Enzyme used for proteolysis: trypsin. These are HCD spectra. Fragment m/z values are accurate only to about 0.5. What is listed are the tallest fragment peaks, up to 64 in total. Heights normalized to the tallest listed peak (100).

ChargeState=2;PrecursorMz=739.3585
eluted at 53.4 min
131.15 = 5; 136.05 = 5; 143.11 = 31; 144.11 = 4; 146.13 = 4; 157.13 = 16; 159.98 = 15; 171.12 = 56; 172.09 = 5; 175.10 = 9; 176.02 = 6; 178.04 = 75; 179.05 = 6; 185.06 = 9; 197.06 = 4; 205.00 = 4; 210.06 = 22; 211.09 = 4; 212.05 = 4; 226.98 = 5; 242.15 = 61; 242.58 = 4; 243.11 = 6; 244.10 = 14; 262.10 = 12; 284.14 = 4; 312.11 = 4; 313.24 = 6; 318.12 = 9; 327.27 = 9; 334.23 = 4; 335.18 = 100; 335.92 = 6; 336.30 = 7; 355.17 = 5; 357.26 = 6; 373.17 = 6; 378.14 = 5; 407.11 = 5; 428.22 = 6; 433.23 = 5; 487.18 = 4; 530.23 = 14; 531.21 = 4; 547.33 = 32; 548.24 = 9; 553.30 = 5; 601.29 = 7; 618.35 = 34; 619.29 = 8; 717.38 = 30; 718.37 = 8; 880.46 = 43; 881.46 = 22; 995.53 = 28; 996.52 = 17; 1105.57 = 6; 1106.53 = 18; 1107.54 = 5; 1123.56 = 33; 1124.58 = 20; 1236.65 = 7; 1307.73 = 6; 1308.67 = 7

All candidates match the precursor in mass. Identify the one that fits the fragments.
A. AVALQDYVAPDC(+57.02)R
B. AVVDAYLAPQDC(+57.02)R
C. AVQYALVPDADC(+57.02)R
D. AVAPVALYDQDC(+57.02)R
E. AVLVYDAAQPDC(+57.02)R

A: AVALQDYVAPDC(+57.02)R. How many b and y ions does each candidate match? 13 for A, 7 for B, 4 for C, 8 for D and 8 for E.

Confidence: almost certain, 99%
Identified fragments: imm(Y) 136.05; a2 143.11; y1-H2O 157.13; b2 171.12; y1 175.10; b3 242.15; y2-NH3 318.12; a4 327.27; y2 335.18; b4 355.17; y3-NH3 433.23; y4-NH3 530.23; y4-NH3 M+1 531.21; y4 547.33; y4 M+1 548.24; y9-H2O^2 553.30; y5-NH3 601.29; y5 618.35; y5 M+1 619.29; y6 717.38; y6 M+1 718.37; y7 880.46; y7 M+1 881.46; y8 995.53; y8 M+1 996.52; y9-H2O 1105.57; y9-NH3 1106.53; y9-NH3 M+1 1107.54; y9 1123.56; y9 M+1 1124.58; y10 1236.65; y11 1307.73